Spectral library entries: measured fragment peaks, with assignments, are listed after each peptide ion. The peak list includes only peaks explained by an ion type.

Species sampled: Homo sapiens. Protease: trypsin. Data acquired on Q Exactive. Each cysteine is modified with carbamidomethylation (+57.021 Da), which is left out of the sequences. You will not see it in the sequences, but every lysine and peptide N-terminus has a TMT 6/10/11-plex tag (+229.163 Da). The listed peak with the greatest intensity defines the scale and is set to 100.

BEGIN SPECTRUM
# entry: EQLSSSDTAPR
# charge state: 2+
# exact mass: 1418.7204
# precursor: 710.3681
      Mass  INTENSITY Annotation
================================
   112.086          8 R-17 immonium
   158.092         18      y1-17
   175.119         32         y1
   230.170        100    tag ion
   255.145         64      y2-17
   272.171         24         y2
   326.182          6      y3-17
   331.218         22         a1
   343.208         11         y3
   359.212         45         b1
   444.255         81         y4
   459.276         10         a2
   487.270         43         b2
   572.359         14         a3
   600.354         30         b3
   659.392          3         a4
   669.377          5      b4-18
   687.384         18         b4
   733.346          7         y7
   756.410          4      b5-18
   774.419         10         b5
   820.377          9         y8
   843.440          6      b6-18
   933.461          5         y9
   976.476         43         b7
  1043.504          6     y10-18
  1044.495          5     y10-17
  1059.515          3      b8-18
  1061.521          9        y10
  1077.524          5         b8
END SPECTRUM
Estimated probability: 99%

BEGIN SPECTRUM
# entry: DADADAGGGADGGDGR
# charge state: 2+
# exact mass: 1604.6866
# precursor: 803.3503
      Mass  INTENSITY Annotation
================================
   112.086         12 R-17 immonium
   158.092         24      y1-17
   175.119         26         y1
   187.072          5    int(AD)
   215.113         12      y2-17
   230.170         76    tag ion
   232.140        100         y2
   243.108          6  int(AGGG)
   345.197         33         b1
   347.166         10         y3
   388.238          6         a2
   416.235         10         b2
   461.210         38         y5
   531.261         38         b3
   602.299          6         b4
   717.323         37         b5
   788.358          9         b6
   845.384          5         b7
   889.375         12        y11
  1145.489          6        b11
END SPECTRUM
Estimated probability: 99%

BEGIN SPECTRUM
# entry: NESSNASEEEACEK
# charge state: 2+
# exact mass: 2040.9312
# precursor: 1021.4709
      Mass  INTENSITY Annotation
================================
   133.043          4 C(cam) immonium
   230.170        100    tag ion
   316.218         10         a1
   344.213         29         b1
   376.275         26         y1
   445.260         24         a2
   473.256         25         b2
   505.319         10         y2
   532.294          5         a3
   560.288         17         b3
   647.317          7         b4
   665.348         17         y3
   736.384         10         y4
   743.351          5      b5-18
   761.359         27         b5
   804.403          4         a6
   832.398          8         b6
   865.427          8         y5
  1048.469          6         b8
  1049.474          7     b8 13C
END SPECTRUM
Estimated probability: 99%

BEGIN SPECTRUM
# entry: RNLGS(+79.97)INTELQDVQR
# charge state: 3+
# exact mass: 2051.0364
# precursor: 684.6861
      Mass  INTENSITY Annotation
================================
   158.092         20      y1-17
   175.119         89         y1
   193.639         20     b1(2+)
   228.134         16    int(NL)
   230.170         72    tag ion
   244.092         16    int(QD)
   250.660         22     b2(2+)
   286.151         28      y2-17
   303.176         13         y2
   335.713         25     b4(2+)
   357.176         13   int(LQD)
   370.223         79  b5-98(2+)
   386.271         26         b1
   402.245        100         y3
   483.287         38      b2-17
   517.272         35         y4
   534.310         20  b8-98(2+)
   596.370         23      b3-17
   598.833         31  b9-98(2+)
   628.303         18      y5-17
   645.333         36         y5
   653.390         21      b4-17
   670.418         12         b4
   739.440         29      b5-98
   758.412         62         y6
   887.456         23         y7
   988.504         16         y8
  1102.546         14         y9
END SPECTRUM
Estimated probability: 99%

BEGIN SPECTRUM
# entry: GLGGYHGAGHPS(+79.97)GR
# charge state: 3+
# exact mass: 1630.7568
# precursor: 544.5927
      Mass  INTENSITY Annotation
================================
   110.071        100 H immonium
   112.087          4 R-17 immonium
   136.075         13 Y immonium
   158.092          6      y1-17
   167.092          8 int(HG-28)
   175.118         11         y1
   195.087          8    int(HG)
   230.170         13    tag ion
   232.140          4         y2
   235.118          3    int(HP)
   266.124          4   int(HGA)
   268.140          2  y5-98(2+)
   287.191          5         b1
   301.162          1      y3-98
   323.145          7  int(HGAG)
   372.279          4         a2
   398.214         24      y4-98
   400.275          5         b2
   407.723          6     b6(2+)
   429.209          2  y9-98(2+)
   436.233          6     b7(2+)
   457.296          9         b3
   471.751          2     b8(2+)
   486.322          6         a4
   514.317         34         b4
   592.294          8      y6-98
   649.385         40         a5
   663.330          5      y7-98
   677.380         35         b5
   720.351         19      y8-98
   786.441          3         a6
   814.437          2         b6
   857.409          3      y9-98
   871.461          2         b7
   942.496          2         b8
   999.520          2         b9
END SPECTRUM
Estimated probability: 99%

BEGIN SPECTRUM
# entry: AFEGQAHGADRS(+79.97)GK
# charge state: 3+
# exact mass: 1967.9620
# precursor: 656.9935
      Mass  INTENSITY Annotation
================================
   110.071         56 H immonium
   112.087          4 R-17 immonium
   120.081         11 F immonium
   181.108          5 int(AH-28)
   195.087          5    int(HG)
   209.103          5    int(AH)
   230.170        100    tag ion
   266.125          4   int(AHG)
   273.212         20         a1
   277.118          5    int(FE)
   301.207         30         b1
   329.713          9  y4-98(2+)
   376.275         10         y1
   381.151          4  int(HGAD)
   420.280          7         a2
   433.297         23         y2
   448.274         16         b2
   485.750          4     b7(2+)
   502.318         18      y3-98
   514.261          6     b8(2+)
   549.322          8         a3
   577.317         23         b3
   607.294          5    b10(2+)
   624.332         18 precursor-98(3+)
   634.338         18         b4
   647.843          5 y11-98(2+)
   734.402         14         a5
   762.396         37         b5
   805.439          8         a6
   833.434         34         b6
   901.502          4      y7-98
   942.502          4         a7
   970.493          6         b7
  1213.578          7        b10
END SPECTRUM
Estimated probability: 99%